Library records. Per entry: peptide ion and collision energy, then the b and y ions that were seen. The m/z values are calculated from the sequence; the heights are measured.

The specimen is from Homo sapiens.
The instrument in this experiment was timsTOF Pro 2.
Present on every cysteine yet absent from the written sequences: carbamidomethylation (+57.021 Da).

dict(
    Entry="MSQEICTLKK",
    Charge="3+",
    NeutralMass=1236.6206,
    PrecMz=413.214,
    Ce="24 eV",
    mz=[347.14, 388.29, 476.18, 489.34, 649.37, 762.45, 891.50],
    relInt=[34, 35, 39, 45, 45, 100, 55],
    ion=["b3", "y3", "b4", "y4", "y5", "y6", "y7"]
)

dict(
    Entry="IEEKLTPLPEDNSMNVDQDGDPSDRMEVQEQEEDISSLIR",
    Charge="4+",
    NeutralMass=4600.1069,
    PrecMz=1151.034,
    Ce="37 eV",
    mz=[488.32, 500.27, 575.35, 659.83, 688.44, 714.40, 803.46, 905.95, 924.54, 932.50, 1061.55, 1085.00, 1113.52, 1131.04, 1171.03, 1189.61, 1217.06, 1274.58, 1396.12, 1528.68, 1642.24],
    relInt=[35, 50, 47, 56, 31, 37, 100, 32, 46, 15, 28, 54, 13, 28, 20, 16, 36, 51, 58, 19, 27],
    ion=["y4", "b4", "y5", "y11 2+", "y6", "b6", "y7", "b16 2+", "b8", "y8", "y9", "b19 2+", "b20 2+", "y19 2+", "b21 2+", "y10", "y21 2+", "y22 2+", "y24 2+", "b27 2+", "b29 2+"]
)

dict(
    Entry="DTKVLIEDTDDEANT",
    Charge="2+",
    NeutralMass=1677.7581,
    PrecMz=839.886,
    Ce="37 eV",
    mz=[217.08, 345.18, 444.25, 549.22, 557.33, 670.41, 765.29, 799.46, 880.32, 914.48, 1009.36, 1122.44, 1245.58, 1374.63, 1445.66],
    relInt=[11, 14, 34, 25, 33, 100, 53, 28, 40, 22, 16, 15, 24, 19, 21],
    ion=["b2", "b3", "b4", "y5", "b5", "b6", "y7", "b7", "y8", "b8", "y9", "y10", "b11", "b12", "b13"]
)

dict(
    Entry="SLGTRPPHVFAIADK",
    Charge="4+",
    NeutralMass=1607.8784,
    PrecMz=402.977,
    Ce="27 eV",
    mz=[262.14, 306.68, 333.18, 423.73, 446.26, 473.27, 515.29, 517.30, 664.37, 709.40, 763.43, 846.46, 900.49, 945.53],
    relInt=[31, 79, 71, 71, 37, 42, 31, 100, 45, 41, 34, 69, 21, 56],
    ion=["y2", "b6 2+", "y3", "b8 2+", "y4", "b9 2+", "b5", "y5", "y6", "b7", "y7", "b8", "y8", "b9"]
)

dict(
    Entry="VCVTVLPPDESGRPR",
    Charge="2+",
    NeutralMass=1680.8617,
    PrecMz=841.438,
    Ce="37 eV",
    mz=[260.11, 460.22, 559.29, 672.37, 701.37, 816.40, 913.45, 981.51, 1010.50, 1123.59, 1323.70, 1410.70],
    relInt=[63, 18, 18, 30, 44, 100, 30, 49, 51, 22, 34, 42],
    ion=["b2", "b4", "b5", "b6", "y6", "y7", "y8", "b9", "y9", "y10", "y12", "b13"]
)

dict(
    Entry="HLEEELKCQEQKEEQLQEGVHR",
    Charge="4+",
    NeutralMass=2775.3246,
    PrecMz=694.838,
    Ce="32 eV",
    mz=[251.15, 299.16, 312.18, 363.19, 380.19, 411.25, 419.73, 440.23, 468.27, 483.76, 509.24, 520.25, 548.28, 584.28, 597.31, 612.80, 638.28, 648.80, 676.85, 712.83, 725.37, 740.88, 751.36, 776.87, 805.40, 838.45, 841.40, 869.43, 879.46, 905.92, 949.44, 966.51, 969.95, 1013.49, 1026.49, 1039.49, 1070.03, 1090.52, 1095.55, 1134.56, 1155.04, 1167.55, 1183.55, 1199.08, 1224.60, 1233.08, 1296.59, 1301.61, 1320.14, 1352.69, 1424.65, 1480.75],
    relInt=[28, 20, 15, 10, 10, 5, 7, 15, 58, 9, 19, 48, 8, 11, 75, 9, 32, 12, 10, 20, 100, 24, 31, 9, 24, 27, 27, 19, 20, 13, 24, 1, 19, 11, 6, 8, 11, 5, 15, 5, 6, 4, 4, 1, 4, 5, 5, 1, 3, 4, 4, 3],
    ion=["b2", "y5 2+", "y2", "y6 2+", "b3", "y3", "y7 2+", "b7 2+", "y4", "y8 2+", "b4", "b8 2+", "y9 2+", "b9 2+", "y5", "y10 2+", "b5", "b10 2+", "y11 2+", "b11 2+", "y6", "y12 2+", "b6", "b12 2+", "y13 2+", "y7", "b13 2+", "y14 2+", "b7", "b14 2+", "y15 2+", "y8", "b15 2+", "y16 2+", "b16 2+", "b8", "y17 2+", "b17 2+", "y9", "y18 2+", "b18 2+", "b9", "b19 2+", "y19 2+", "y10", "b20 2+", "b10", "b21 2+", "y21 2+", "y11", "b11", "y12"]
)